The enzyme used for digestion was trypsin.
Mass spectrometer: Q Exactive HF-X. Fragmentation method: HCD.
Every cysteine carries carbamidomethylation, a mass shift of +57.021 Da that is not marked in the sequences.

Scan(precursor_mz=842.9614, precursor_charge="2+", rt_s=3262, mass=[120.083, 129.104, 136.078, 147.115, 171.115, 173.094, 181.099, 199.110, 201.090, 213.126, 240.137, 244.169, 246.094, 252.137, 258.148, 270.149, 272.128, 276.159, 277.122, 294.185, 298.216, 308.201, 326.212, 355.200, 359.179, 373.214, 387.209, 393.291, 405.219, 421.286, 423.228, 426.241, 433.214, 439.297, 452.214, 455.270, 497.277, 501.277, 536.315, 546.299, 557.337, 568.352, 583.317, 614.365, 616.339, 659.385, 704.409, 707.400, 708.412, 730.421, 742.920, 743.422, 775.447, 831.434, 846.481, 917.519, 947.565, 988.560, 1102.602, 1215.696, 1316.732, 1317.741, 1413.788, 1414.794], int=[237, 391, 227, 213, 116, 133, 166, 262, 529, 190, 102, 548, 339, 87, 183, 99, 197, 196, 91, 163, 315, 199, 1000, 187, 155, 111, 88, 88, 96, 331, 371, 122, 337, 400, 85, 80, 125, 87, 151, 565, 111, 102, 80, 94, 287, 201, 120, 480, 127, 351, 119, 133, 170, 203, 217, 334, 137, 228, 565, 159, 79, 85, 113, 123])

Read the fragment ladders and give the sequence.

The neutral mass of the precursor (m/z 842.9614, 2+) is 1683.908 Da.

y series | from C-terminus | start H2O + H+ (19.018):
y1 147.115: +128.097 = K
y2 244.169: +97.054 = P
y3 373.214: +129.045 = E
y5 557.337: +184.123 = possibly A + L/I
y6 704.409: +147.072 = F
y7 775.447: +71.038 = A
y8 846.481: +71.034 = A
y9 917.519: +71.038 = A
y10 988.560: +71.041 = A
y11 1102.602: +114.042 = N
y12 1215.696: +113.094 = L/I
y13 1316.732: +101.036 = T
y14 1413.788: +97.056 = P
From the last y ion to the intact peptide (MH+): 271.13 = possibly D + R

b ions: N-terminus first, starting mass one proton (1.007):
b2 201.090: +200.083 = possibly A + E
b3 272.128: +71.038 = A
b? 583.317: +311.189 = a gap (residues unknown)

Reading, N- to C-terminus: (200.083 Da)APTLNAAAAF(184.123 Da)EPK (unresolved stretches are given as masses). Mass does not tell L from I, so L stands for either.

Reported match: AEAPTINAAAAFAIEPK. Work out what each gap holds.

The gap of 200.083 is AE, calculated 200.080.
The gap of 184.123 is AI, calculated 184.121.
Calculated mass 1683.883 Da; observed 1683.908 Da.

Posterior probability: 0.99
Peak labels: 1102.602 y11, 244.169 y2, 201.090 b2, 707.400 y14²⁺, 129.104 y1-H2O, 917.519 y9, 120.083 imm F, 988.560 y10, 846.481 y8, 147.115 y1, 272.128 b3, 355.200 y3-H2O, 775.447 y7, 1215.696 y12, 173.094 a2, 743.422 y15²⁺ 13C, 497.277 internal PTINA, 1414.794 y14 13C, 426.241 internal PTIN, 704.409 y6, 742.920 y15²⁺, 1413.788 y14, 557.337 y5, 373.214 y3, 270.149 internal APT, 252.137 internal APT-H2O, 1317.741 y13 13C, 452.214 b5-H2O, 583.317 b6, 1316.732 y13